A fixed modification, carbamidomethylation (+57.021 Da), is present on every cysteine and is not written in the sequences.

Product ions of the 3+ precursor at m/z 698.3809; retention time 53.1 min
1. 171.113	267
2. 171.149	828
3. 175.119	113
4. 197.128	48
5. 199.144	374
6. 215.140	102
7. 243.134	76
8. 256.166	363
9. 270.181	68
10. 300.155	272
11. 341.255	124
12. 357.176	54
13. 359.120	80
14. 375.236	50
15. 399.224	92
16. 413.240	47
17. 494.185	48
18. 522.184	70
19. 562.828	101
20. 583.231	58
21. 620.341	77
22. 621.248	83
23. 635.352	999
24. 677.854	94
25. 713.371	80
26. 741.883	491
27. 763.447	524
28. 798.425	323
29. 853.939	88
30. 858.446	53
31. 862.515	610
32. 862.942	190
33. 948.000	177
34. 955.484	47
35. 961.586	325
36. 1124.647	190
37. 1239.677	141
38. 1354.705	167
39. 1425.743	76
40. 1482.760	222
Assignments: 175.12 -> y1 | 375.24 -> y3 | 635.35 -> y5 | 763.45 -> y6 | 862.52 -> y7 | 961.59 -> y8 | 1124.65 -> y9 | 562.83 -> y9++ | 1239.68 -> y10 | 620.34 -> y10++ | 1354.71 -> y11 | 677.85 -> y11++ | 1425.74 -> y12 | 713.37 -> y12++ | 1482.76 -> y13 | 741.88 -> y13++ | 798.43 -> y14++ | 862.94 -> y15++ | 948.00 -> y17++ | 199.14 -> b2 | 256.17 -> b3 | 853.94 -> y15-H2O++ | 171.15 -> a2 | 171.11 -> internal GL | 215.14 -> internal LE-CO | 243.13 -> internal LE | 270.18 -> internal VGL | 300.16 -> internal GLE | 357.18 -> internal LGAD | 359.12 -> internal GADD | 399.22 -> internal VGLE | 413.24 -> internal GLEL
Peptide call: VVGLELGADDYVVKPYSLR
Est. probability: 99%
Chemical formula: C96H153N23O29
Monoisotopic mass: 2092.1205 Da
Mass error: +0.2 ppm
Share of listed intensity explained: 94%
Cleavages seen: 15 of 18
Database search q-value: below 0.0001

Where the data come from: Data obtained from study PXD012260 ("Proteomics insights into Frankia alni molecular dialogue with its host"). The sample is from Frankia alni ACN14a. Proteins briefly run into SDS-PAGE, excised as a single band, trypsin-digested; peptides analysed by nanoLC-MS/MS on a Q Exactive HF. The sample: strain: ACN14a. Digestion protease: trypsin.